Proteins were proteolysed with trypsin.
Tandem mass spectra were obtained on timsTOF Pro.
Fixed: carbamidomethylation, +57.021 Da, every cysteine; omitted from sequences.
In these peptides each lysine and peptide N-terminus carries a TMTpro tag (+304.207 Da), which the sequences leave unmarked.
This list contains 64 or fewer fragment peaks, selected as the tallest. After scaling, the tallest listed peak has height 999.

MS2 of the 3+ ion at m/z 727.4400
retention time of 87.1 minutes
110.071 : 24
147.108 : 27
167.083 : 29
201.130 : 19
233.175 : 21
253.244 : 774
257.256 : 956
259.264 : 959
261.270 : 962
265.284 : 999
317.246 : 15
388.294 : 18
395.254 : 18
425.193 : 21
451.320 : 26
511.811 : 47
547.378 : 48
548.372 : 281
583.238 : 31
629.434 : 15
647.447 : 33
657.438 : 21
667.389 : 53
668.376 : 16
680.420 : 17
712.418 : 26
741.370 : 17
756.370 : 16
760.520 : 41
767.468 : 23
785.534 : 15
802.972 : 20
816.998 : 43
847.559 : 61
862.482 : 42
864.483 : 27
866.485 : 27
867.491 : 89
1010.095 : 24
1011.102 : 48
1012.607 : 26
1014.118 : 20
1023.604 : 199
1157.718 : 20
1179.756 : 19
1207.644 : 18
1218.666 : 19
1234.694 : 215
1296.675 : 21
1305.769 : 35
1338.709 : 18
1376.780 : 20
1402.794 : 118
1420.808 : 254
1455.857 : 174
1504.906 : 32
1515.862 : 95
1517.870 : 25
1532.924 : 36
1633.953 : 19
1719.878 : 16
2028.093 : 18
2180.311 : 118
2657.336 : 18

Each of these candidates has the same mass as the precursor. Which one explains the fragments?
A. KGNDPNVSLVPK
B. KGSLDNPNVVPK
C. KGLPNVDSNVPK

A (KGNDPNVSLVPK). Matches (b and y ions) = 10 for A, 4 for B and 4 for C.

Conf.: 99%
Ions assigned: 451.320: y(1), 548.372: y(2), 629.434: y(3)-H2O, 647.447: y(3), 667.389: b(7)++, 760.520: y(4), 847.559: y(5), 1023.604: b(4), 1157.718: y(8), 1234.694: b(6), 1402.794: b(8)-H2O, 1420.808: b(8), 1515.862: b(9)-H2O, 2180.311: parent